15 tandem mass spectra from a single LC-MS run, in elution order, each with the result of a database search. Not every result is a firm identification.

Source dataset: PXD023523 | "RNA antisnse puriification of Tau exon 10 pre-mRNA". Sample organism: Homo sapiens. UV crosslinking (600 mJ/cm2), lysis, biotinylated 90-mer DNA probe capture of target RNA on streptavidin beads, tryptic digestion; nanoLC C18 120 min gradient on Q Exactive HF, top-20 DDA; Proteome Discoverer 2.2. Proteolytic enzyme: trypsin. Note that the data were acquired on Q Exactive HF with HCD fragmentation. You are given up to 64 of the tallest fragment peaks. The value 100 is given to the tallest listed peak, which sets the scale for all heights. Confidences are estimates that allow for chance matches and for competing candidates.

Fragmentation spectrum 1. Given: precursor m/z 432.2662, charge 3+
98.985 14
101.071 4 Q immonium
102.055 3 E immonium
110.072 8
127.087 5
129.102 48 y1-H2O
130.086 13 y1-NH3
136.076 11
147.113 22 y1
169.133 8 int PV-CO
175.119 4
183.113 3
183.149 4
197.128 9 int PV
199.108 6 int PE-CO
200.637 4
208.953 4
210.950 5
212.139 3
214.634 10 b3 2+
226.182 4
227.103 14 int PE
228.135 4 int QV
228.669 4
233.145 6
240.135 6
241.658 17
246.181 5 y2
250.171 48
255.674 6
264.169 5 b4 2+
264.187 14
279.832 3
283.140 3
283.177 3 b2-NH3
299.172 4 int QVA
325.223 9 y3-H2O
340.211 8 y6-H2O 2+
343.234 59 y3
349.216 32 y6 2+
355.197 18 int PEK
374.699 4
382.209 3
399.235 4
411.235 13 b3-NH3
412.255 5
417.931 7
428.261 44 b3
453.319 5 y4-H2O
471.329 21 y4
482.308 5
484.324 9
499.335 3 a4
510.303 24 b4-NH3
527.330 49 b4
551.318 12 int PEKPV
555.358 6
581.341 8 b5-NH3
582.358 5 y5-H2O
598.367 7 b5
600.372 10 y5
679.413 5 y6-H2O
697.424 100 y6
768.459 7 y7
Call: K(+43.01)KQVAPEKPVK
Confidence in the match: weak
Not ruled out: KK(+43.01)QVAPEKPVK (very weak); (+43.01)-KKQVAPEKPVK (very weak)

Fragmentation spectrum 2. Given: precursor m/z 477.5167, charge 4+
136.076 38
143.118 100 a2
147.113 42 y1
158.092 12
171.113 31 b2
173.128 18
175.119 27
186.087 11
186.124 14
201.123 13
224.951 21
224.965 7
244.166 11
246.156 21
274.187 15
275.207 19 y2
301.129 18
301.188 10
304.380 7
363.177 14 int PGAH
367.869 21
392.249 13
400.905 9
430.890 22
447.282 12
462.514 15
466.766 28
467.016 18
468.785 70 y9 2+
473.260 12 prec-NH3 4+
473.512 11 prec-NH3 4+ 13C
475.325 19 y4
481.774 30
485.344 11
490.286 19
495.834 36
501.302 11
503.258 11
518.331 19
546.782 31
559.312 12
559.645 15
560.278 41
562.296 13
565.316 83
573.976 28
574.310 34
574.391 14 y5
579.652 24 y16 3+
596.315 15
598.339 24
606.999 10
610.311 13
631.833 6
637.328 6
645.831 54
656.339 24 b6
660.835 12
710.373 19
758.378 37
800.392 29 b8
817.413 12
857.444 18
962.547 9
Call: AVAREESGK(+43.01)PGAHVTVKK
Confidence in the match: very weak
Not ruled out: AVAREESGKPGAHVTVK(+43.01)K (very weak)

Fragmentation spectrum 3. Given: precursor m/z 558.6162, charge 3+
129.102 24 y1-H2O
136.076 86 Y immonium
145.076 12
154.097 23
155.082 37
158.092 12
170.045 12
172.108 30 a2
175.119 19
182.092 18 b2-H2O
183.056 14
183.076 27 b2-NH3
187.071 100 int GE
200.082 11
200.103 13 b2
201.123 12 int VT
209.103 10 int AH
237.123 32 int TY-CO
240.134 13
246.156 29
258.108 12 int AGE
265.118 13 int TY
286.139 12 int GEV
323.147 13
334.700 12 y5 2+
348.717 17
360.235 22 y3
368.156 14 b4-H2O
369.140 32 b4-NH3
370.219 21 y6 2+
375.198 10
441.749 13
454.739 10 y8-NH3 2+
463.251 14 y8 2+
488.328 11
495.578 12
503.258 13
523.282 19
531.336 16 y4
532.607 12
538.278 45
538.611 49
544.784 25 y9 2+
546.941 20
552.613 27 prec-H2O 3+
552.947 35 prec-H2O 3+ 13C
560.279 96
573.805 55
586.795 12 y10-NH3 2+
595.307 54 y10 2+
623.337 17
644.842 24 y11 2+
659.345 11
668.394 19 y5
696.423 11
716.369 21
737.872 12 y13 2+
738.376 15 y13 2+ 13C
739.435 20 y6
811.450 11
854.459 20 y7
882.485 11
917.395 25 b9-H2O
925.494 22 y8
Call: QAGEVTYADAHK(+43.01)GRK
Confidence in the match: strong
Not ruled out: -
Mods: carbamylation on K12
Share of listed intensity explained: 56%
Order taken from the database: Q1-A2, G3-E4, G13-K15

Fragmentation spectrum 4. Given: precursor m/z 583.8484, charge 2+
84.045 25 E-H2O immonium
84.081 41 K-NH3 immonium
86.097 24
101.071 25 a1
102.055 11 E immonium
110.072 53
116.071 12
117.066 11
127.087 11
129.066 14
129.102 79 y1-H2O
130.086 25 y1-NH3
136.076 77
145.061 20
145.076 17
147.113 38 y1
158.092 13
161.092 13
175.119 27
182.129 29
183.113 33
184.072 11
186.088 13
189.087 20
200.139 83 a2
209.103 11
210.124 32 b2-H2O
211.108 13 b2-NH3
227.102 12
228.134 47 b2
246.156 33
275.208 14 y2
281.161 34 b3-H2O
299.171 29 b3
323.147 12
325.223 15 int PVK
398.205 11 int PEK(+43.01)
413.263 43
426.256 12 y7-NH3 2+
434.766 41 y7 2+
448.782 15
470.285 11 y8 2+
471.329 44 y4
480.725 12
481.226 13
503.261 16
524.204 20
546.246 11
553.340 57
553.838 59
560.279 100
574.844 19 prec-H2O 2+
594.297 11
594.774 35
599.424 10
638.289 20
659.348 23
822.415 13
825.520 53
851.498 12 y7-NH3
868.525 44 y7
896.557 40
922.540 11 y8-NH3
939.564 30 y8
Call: QVAPEK(+43.01)PVKK
Confidence in the match: moderate
Not ruled out: -

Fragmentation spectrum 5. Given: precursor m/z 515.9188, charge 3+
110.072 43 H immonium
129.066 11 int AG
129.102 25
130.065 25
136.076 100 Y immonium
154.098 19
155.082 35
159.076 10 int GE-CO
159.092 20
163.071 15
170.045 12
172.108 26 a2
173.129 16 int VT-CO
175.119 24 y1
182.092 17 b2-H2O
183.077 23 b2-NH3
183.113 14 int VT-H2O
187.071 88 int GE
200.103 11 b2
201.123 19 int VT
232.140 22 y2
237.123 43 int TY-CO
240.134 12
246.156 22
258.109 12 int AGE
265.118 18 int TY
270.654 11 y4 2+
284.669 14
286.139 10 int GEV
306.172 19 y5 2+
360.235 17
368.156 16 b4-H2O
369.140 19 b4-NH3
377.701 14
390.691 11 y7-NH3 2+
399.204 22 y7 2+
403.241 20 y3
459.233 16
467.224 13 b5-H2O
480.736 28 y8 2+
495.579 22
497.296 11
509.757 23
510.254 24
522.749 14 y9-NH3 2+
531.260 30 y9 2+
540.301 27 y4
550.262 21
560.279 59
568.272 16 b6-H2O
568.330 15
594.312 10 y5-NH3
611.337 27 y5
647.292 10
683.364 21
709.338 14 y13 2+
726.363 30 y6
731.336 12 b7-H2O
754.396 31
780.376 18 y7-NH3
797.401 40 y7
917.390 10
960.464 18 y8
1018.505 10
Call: QAGEVTYADAHK(+43.01)GR
Confidence in the match: strong
Not ruled out: -
Mods: carbamylation on K12
Share of listed intensity explained: 65%
Order taken from the database: G3-V5

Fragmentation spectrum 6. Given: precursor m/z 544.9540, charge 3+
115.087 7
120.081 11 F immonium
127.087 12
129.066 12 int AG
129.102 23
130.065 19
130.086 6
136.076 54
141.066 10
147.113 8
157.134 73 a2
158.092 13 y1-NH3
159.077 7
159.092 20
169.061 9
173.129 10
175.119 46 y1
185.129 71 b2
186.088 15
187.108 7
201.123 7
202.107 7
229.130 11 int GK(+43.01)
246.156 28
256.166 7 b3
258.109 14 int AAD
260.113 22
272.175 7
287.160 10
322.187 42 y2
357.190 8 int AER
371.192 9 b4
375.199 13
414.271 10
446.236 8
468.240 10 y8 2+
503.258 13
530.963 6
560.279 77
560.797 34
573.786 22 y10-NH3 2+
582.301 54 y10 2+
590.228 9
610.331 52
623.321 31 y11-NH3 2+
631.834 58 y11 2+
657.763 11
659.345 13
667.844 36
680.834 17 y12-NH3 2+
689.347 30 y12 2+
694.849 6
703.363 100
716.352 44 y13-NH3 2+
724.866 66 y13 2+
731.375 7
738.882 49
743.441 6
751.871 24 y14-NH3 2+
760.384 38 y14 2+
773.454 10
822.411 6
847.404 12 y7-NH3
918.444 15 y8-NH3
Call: LAADVGK(+43.01)AGAEREFR
Confidence in the match: strong
Not ruled out: -
Mods: carbamylation on K7
Share of listed intensity explained: 49%
Order taken from the database: G6-K7, A8-E13

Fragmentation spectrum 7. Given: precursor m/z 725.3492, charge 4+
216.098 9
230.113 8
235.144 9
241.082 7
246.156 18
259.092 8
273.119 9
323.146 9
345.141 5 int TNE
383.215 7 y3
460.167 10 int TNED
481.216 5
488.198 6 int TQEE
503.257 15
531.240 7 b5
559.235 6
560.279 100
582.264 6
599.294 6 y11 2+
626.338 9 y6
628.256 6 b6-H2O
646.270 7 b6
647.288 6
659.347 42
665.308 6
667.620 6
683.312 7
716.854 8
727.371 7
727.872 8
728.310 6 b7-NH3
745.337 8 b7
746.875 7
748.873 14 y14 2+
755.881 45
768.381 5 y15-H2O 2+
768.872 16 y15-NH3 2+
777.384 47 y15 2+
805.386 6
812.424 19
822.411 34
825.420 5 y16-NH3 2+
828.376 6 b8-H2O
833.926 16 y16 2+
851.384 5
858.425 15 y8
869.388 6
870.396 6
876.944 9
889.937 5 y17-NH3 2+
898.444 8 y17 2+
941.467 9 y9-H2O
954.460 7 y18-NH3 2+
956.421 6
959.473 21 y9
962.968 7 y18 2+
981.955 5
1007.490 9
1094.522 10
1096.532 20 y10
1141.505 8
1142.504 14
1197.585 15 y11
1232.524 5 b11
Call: SVTNEDVTQEELGGAK(+43.01)THTTMSGVAHR
Confidence in the match: moderate
Not ruled out: -

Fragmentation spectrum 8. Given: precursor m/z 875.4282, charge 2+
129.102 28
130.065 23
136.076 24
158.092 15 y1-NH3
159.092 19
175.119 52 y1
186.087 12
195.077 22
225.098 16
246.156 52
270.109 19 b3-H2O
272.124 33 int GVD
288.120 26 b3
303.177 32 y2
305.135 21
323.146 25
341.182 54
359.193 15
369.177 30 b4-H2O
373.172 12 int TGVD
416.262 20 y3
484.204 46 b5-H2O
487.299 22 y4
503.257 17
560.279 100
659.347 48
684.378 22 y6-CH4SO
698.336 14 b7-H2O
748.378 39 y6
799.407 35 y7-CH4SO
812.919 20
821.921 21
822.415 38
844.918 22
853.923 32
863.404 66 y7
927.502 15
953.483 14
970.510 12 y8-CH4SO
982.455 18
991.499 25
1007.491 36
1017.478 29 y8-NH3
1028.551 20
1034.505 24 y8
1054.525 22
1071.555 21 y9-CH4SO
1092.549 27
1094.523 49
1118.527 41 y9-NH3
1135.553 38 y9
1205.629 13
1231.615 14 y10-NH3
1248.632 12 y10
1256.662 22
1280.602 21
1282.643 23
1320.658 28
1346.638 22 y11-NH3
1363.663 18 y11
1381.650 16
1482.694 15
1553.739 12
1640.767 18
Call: ETGVDLTK(+43.01)DNM(+15.99)ALQR
Confidence in the match: strong
Not ruled out: -
Mods: carbamylation on K8 and oxidation on M11
Share of listed intensity explained: 42%
Order taken from the database: E1-G3, N10-M11

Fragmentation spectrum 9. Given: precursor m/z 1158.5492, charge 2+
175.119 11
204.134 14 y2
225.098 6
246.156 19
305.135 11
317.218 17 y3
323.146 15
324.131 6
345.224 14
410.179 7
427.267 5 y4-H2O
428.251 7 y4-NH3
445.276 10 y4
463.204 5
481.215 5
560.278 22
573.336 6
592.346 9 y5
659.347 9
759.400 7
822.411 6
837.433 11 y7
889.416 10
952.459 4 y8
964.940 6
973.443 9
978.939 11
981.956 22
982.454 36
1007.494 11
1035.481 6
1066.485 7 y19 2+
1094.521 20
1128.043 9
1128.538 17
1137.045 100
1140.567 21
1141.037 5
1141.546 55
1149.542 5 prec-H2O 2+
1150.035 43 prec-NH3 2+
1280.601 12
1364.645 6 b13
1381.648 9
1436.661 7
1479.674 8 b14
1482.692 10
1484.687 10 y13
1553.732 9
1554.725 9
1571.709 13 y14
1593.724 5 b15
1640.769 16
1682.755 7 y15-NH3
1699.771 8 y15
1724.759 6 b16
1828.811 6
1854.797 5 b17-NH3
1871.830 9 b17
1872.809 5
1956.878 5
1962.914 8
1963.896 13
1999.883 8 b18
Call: ALSSSK(+43.01)QSSSSRDDNMFQIGK
Confidence in the match: strong
Not ruled out: -
Mods: carbamylation on K6
Share of listed intensity explained: 27%
Order taken from the database: A1-L2, S3-K6, S9-D13, G20-K21

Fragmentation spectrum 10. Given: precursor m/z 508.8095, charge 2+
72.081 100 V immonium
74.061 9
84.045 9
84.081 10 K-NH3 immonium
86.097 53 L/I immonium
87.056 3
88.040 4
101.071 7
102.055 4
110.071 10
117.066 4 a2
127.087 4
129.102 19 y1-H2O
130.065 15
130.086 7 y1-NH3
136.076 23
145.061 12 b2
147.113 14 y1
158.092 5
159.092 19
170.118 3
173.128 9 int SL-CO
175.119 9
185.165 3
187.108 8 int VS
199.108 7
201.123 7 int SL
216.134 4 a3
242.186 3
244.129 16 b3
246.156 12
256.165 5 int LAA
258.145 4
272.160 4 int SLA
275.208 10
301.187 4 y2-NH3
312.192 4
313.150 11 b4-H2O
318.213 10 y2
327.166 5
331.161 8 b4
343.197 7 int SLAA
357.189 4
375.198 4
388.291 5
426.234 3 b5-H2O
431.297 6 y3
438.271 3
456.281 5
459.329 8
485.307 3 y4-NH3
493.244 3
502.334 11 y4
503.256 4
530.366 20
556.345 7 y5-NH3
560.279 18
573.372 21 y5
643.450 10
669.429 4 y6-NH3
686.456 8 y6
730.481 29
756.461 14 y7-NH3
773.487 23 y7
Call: SGVSLAALK(+43.01)K
Confidence in the match: strong
Not ruled out: -
Mods: carbamylation on K9
Share of listed intensity explained: 59%
Order taken from the database: S1-G2

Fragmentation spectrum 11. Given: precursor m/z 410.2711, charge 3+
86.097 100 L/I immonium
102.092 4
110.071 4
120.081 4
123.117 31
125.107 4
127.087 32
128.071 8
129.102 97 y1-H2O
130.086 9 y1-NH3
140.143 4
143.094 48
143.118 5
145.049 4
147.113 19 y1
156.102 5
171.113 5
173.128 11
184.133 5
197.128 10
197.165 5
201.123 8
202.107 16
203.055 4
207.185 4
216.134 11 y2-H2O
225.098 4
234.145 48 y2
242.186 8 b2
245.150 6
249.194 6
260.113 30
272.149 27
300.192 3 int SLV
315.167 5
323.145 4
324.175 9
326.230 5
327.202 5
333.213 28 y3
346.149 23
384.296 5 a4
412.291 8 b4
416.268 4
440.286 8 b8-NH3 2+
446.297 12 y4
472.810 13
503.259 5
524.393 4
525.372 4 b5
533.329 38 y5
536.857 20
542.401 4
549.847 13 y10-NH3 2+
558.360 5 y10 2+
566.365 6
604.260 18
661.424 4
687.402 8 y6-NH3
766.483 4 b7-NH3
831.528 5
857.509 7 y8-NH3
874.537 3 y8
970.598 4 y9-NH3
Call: IKLGLK(+43.01)SLVSK
Confidence in the match: weak
Not ruled out: IK(+43.01)LGLKSLVSK (very weak); IKLGIK(+43.01)SLVSK (very weak)

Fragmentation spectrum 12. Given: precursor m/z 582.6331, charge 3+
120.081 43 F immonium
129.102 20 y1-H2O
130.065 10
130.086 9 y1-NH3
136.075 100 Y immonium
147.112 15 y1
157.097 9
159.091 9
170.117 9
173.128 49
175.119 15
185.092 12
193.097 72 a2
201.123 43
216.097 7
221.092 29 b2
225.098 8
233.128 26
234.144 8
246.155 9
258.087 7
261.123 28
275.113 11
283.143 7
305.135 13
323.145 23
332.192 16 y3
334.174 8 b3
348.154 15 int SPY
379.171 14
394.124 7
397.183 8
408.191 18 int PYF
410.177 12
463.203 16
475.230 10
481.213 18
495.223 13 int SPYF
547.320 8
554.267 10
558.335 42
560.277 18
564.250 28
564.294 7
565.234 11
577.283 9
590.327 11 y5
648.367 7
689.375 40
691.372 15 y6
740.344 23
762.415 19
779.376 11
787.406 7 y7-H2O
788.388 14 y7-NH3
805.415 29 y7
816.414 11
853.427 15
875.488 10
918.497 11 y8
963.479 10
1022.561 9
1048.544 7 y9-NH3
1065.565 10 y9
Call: GYISPYFINTSK(+43.01)GQK
Confidence in the match: strong
Not ruled out: -
Mods: carbamylation on K12
Share of listed intensity explained: 41%
Order taken from the database: G1-Y2, S4-Y6, S11-K12, G13-Q14

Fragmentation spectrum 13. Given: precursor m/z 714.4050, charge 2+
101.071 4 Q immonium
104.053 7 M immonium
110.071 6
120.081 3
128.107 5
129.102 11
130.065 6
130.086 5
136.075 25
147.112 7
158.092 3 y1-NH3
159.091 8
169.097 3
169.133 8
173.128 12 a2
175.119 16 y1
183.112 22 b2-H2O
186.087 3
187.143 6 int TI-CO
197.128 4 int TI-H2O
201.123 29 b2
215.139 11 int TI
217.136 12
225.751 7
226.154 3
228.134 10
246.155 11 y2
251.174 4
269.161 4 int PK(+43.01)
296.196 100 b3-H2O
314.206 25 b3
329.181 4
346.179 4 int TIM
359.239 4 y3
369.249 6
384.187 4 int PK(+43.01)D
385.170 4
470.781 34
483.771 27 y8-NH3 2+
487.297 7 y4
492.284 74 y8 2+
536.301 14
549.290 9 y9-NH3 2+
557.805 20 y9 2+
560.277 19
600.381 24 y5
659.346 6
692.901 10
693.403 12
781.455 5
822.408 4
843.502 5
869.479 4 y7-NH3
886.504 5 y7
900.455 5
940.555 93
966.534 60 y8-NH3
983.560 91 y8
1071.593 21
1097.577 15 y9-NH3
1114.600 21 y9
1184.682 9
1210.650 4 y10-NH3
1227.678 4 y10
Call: VTIMPK(+43.01)DIQLAR
Confidence in the match: strong
Not ruled out: -
Mods: carbamylation on K6
Share of listed intensity explained: 63%
Order taken from the database: V1-T2, K6-D7

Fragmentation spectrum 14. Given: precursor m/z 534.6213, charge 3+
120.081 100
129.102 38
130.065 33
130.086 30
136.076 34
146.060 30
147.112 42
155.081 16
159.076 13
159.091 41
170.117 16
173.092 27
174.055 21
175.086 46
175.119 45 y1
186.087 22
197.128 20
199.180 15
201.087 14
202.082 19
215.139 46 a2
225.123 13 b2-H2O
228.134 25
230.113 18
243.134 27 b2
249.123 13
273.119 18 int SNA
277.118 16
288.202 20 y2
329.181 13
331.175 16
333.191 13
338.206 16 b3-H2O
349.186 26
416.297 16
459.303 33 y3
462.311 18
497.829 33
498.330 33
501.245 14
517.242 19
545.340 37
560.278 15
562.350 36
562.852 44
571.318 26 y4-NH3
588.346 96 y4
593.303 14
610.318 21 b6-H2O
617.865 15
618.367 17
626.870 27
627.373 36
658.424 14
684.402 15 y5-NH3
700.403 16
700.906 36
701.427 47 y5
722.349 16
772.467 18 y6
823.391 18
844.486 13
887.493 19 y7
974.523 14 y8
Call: ELISNASDALEK(+43.01)LR
Confidence in the match: strong
Not ruled out: -
Mods: carbamylation on K12
Share of listed intensity explained: 28%
Order taken from the database: E1-L2, I3-A6

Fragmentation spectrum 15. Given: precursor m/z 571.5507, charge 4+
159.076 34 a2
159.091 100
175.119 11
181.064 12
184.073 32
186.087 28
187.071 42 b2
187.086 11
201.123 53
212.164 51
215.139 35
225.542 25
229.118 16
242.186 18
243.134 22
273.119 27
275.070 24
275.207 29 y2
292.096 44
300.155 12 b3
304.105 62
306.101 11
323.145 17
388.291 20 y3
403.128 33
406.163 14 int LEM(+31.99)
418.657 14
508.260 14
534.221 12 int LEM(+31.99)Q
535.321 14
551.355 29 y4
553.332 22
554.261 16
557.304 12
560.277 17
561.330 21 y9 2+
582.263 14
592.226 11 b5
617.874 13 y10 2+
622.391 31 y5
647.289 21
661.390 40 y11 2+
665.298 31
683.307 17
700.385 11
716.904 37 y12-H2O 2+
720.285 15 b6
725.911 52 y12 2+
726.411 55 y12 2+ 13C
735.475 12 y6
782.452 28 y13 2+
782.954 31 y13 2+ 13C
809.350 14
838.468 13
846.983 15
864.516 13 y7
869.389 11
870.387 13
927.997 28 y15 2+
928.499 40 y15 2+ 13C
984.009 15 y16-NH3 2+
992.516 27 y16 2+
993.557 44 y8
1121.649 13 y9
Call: ADLEM(+31.99)QIESLKEELAYLKK
Confidence in the match: strong
Not ruled out: -
Mods: dioxidation on M5
Share of listed intensity explained: 44%
Order taken from the database: A1-D2